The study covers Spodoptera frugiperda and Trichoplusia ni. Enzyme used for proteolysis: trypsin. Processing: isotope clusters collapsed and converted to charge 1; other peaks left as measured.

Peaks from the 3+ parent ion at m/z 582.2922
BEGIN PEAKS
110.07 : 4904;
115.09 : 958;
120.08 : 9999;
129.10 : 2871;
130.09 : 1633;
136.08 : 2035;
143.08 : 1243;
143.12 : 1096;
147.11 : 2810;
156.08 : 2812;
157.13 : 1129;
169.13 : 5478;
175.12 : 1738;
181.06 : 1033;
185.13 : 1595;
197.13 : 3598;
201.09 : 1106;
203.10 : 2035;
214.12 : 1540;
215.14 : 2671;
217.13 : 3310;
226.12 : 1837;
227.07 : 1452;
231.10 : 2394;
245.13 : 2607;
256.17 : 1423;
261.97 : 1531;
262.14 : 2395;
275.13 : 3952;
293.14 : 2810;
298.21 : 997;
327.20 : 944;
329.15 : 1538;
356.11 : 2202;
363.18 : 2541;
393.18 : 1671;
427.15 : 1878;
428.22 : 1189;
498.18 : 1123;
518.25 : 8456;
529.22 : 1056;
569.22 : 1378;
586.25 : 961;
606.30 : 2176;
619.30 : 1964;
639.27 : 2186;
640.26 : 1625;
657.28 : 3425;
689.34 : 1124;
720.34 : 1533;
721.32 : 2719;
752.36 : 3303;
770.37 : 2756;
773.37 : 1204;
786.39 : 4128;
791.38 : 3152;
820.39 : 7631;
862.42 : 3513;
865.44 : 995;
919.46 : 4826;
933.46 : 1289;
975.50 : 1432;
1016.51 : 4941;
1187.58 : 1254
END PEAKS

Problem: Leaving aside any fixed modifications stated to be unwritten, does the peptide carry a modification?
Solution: Modifications to report: none.

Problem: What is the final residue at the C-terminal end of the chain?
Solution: The residue is histidine (H).

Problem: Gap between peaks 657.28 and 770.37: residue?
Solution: A difference of 113.09 is observed; it matches leucine or isoleucine (L/I), residue mass 113.08.

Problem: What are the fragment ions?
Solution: 156.08 -> y1, 293.14 -> y2, 518.25 -> y4, 619.30 -> y5, 720.34 -> y6, 791.38 -> y7, 862.42 -> y8, 975.50 -> y9, 586.25 -> b6, 657.28 -> b7, 770.37 -> b8, 275.13 -> y2-H2O, 773.37 -> y7-H2O, 227.07 -> b2-NH3, 356.11 -> b3-NH3, 427.15 -> b4-NH3, 498.18 -> b5-NH3, 569.22 -> b6-NH3, 639.27 -> b7-H2O, 640.26 -> b7-NH3, 752.36 -> b8-H2O, 865.44 -> b9-H2O, 786.39 -> b16-H2O^2, 214.12 -> int. AAA, 256.17 -> int. AAL, 298.21 -> int. ALL, 327.20 -> int. AAAL, 363.18 -> int. PQH, 428.22 -> int. TTPQ, 110.07 -> imm H

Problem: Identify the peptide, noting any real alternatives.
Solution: QDEAAAALLAATTPQHH
Posterior probability: 99%

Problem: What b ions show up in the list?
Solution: b6, b7 and b8.

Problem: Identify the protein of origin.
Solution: Moesin/ezrin/radixin homolog 1 (LOC118268601, A0A9R0EC60, Spodoptera frugiperda), residues 467 to 483; number of other genes with the same peptide: 2.

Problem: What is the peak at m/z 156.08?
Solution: The ion y1 gives the peak at m/z 156.08; it corresponds to the last residue (H), charge 1+.